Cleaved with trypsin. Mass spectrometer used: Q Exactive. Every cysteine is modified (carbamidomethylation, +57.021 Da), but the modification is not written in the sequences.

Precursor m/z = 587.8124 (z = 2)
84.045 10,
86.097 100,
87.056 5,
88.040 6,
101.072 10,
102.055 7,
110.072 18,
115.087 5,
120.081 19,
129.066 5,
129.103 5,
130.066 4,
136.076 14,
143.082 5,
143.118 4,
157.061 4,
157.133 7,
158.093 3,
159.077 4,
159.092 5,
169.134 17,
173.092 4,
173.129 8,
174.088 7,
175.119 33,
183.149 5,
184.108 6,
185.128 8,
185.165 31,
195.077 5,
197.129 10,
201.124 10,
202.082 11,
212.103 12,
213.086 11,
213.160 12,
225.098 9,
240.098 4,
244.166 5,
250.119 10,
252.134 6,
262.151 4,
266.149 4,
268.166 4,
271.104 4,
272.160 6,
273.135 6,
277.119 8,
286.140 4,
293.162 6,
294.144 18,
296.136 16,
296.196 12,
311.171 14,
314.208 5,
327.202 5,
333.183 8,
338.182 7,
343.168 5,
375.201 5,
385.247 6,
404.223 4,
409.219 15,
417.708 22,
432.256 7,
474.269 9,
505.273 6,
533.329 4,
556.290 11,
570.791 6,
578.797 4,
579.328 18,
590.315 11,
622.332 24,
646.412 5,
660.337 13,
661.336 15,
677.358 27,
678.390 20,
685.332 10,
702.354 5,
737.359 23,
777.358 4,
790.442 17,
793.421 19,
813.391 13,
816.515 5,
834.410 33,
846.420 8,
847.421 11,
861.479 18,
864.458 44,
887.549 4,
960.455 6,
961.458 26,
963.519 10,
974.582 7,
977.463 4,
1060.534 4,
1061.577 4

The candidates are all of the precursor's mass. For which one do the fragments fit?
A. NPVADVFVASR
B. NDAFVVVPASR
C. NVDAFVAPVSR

A = NPVADVFVASR. In terms of matched b and y ions, the counts are 10 for A, 3 for B and 2 for C.

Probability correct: 0.99
Annotated peaks: y(1) at 175.119, y(2) at 262.151, y(4) at 432.256, y(5) at 579.328, y(6) at 678.390, y(7) at 793.421, y(8) at 864.458, y(9) at 963.519, b(2) at 212.103, b(3) at 311.171, y(1)-NH3 at 158.093, b(2)-NH3 at 195.077, b(3)-H2O at 293.162, b(3)-NH3 at 294.144, a(1) at 87.056, a(2) at 184.108, PVA internal at 268.166, VAD internal at 286.140, imm D at 88.040, imm F at 120.081